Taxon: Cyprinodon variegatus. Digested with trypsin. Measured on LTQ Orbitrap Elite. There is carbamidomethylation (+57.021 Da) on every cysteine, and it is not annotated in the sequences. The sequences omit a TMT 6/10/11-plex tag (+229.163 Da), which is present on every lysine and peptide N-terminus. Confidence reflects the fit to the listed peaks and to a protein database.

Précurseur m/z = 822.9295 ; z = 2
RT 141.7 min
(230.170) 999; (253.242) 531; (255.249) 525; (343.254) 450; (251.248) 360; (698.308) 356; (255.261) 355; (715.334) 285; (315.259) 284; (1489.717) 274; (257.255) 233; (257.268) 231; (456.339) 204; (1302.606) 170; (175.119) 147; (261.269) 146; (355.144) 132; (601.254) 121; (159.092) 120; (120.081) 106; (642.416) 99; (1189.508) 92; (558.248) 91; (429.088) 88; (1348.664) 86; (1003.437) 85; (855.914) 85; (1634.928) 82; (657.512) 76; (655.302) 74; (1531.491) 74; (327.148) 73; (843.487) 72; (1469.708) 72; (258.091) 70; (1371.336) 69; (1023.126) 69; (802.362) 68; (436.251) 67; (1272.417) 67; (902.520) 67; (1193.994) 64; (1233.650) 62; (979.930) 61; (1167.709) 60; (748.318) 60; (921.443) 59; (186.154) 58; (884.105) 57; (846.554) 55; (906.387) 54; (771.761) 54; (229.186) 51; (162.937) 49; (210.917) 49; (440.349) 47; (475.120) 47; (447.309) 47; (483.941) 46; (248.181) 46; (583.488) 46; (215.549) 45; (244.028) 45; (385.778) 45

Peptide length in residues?
12 amino acid residues.

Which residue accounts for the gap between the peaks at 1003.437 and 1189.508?
The two peaks differ by 186.071; this matches tryptophan (W), residue mass 186.079.

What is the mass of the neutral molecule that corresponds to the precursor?
In daltons, 1643.844, from (m/z − 1.00728) × 2.

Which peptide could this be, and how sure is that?
LLWGSGSPPCWR - near certain

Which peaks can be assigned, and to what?
immonium W 159.09
y1 175.12
cleaved tag 230.17
a1 315.26
b1 343.25
internal PPC 355.14
b2 456.34
y4-NH3 601.25
b3 642.42
y5-NH3 698.31
y5 715.33
y6 802.36
b6 843.49
y9 1003.44
y10 1189.51
y11 1302.61

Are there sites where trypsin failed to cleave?
No, none.